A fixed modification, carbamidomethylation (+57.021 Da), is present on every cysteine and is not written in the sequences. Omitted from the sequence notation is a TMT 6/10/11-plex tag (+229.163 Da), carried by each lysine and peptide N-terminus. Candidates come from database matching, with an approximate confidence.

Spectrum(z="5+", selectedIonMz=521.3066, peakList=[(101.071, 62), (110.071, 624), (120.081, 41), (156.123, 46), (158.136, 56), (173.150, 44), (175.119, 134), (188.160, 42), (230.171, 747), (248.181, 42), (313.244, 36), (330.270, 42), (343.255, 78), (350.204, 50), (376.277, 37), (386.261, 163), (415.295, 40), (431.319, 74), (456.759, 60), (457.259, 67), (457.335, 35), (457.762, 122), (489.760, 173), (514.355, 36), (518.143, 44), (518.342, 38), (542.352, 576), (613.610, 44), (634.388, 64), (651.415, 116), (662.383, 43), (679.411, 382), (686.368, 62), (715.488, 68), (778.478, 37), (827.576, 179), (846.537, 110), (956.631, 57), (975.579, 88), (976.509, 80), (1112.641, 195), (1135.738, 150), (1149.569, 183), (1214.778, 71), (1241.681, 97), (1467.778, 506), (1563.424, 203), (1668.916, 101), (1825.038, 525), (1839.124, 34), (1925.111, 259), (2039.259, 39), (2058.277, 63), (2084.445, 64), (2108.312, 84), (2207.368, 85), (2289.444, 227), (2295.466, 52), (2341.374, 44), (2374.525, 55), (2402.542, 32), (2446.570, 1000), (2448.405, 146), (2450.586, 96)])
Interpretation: LAQHVKPEEHEQVKSR - 0.99
Chemical formula: C106[13C]12H195N30[15N]3O32; Calculated mass: 2601.4960 Da; Precursor mass error: +0.3 ppm; From protein: Uveal autoantigen with coiled-coil domains and ankyrin repeats (UACA, Q9BZF9)
Ions assigned: 175.12 = y1; 846.54 = y5; 975.58 = y6; 1112.64 = y7; 1241.68 = y8; 1467.78 = y10; 1825.04 = y11; 343.26 = b1; 542.35 = b3; 679.41 = b4; 778.48 = b5; 1135.74 = b6; 2341.37 = b14; 662.38 = b4-17; 1214.78 = b7-18; 514.36 = a3; 651.42 = a4; 457.34 = int. VK; 101.07 = immonium Q; 110.07 = immonium H; 230.17 = tag ion

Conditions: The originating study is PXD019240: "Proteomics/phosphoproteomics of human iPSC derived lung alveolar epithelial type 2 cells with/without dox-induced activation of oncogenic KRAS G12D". Origin (species): Homo sapiens. Recorded for this sample: strain: iPSC line with NKX2-1 GFP and SFTPC tdTomato reporters; material: iPSC-derived alveolar epithelial type 2 cells; genotype: doxycycline-inducible KRAS G12D in AAVS1; extract: whole proteome; tmt mix: doxycycline vs vehicle. The proteins had been digested by trypsin. Instrument used: Q Exactive HF-X. Processing: isotope clusters collapsed and converted to charge 1; other peaks left as measured.